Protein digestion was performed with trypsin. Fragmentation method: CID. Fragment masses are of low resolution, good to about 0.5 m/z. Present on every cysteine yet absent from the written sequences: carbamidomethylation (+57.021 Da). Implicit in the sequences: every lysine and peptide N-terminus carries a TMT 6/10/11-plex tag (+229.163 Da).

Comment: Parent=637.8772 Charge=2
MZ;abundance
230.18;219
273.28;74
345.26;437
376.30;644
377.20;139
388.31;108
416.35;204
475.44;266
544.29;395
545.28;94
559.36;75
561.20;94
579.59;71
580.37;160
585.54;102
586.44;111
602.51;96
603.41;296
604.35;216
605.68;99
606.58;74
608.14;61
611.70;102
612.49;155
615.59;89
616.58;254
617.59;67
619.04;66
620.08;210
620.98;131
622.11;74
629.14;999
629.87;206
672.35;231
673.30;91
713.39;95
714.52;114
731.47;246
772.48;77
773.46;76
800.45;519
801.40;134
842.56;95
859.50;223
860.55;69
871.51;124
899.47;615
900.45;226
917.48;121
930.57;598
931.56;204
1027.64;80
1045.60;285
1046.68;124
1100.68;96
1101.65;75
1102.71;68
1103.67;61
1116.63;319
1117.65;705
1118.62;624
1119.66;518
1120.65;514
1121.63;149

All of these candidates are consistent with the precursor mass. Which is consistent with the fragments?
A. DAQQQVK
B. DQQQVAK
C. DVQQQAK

A = DAQQQVK.

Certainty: confident, 99%
Ion assignments: 376.30 y1 | 475.44 y2 | 603.41 y3 | 731.47 y4 | 859.50 y5 | 930.57 y6 | 345.26 b1 | 416.35 b2 | 544.29 b3 | 672.35 b4 | 800.45 b5 | 899.47 b6 | 586.44 y3-NH3 | 388.31 a2 | 772.48 a5 | 871.51 a6 | 629.14 parent-H2O++ | 377.20 y1 M+1 | 545.28 b3 M+1 | 673.30 b4 M+1 | 801.40 b5 M+1 | 860.55 y5 M+1 | 900.45 b6 M+1 | 931.56 y6 M+1